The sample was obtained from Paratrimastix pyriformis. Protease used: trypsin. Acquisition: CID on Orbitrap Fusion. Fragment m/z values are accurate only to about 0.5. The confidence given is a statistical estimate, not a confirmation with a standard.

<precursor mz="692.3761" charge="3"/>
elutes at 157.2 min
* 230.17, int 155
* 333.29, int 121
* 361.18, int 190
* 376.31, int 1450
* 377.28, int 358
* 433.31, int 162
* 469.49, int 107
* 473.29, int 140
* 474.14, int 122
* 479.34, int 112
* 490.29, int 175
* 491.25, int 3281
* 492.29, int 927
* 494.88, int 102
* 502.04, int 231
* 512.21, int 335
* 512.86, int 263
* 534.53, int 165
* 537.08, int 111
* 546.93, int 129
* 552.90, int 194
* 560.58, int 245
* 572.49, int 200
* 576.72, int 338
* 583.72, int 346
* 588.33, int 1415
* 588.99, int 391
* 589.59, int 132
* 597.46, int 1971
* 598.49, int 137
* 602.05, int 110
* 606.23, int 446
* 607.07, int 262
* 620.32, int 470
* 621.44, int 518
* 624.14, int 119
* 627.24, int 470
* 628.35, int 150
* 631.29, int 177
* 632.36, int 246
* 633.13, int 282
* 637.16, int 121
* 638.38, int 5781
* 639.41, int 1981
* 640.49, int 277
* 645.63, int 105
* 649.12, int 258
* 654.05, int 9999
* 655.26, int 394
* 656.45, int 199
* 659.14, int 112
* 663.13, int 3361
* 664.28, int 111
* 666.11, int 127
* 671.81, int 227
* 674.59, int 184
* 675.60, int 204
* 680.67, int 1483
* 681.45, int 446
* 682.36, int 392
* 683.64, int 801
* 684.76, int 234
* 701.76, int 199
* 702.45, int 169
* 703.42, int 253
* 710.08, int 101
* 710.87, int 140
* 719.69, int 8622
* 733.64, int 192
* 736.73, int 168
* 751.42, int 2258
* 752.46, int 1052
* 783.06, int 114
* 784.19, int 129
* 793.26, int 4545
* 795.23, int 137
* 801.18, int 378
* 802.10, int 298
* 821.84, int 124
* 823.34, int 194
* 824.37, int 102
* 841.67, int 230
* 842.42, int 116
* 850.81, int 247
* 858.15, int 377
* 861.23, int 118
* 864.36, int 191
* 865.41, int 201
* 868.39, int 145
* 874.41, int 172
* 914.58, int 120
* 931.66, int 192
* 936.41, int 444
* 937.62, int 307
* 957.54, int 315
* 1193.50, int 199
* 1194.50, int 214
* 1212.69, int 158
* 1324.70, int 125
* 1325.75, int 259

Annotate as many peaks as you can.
{"654.05": "b9-H2O^2+", "719.69": "b10^2+", "638.38": "y3", "793.26": "b11^2+", "663.13": "b9^2+", "491.25": "y2", "751.42": "y4", "639.41": "y3 iso1", "597.46": "b8-H2O^2+", "376.31": "y1", "752.46": "y4 iso1", "492.29": "y2 iso1", "620.32": "y3-H2O", "606.23": "b8^2+", "936.41": "b5", "377.28": "y1 iso1", "512.21": "b6^2+"}

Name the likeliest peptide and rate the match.
[+229.1629]-YWDELSSTLLFDK[+229.1629]
Probability: 0.99

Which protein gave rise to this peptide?
A-factor-processing enzyme (PAPYR_3799, A0ABQ8ULK8), residues 1274 to 1286.

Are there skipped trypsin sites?
No.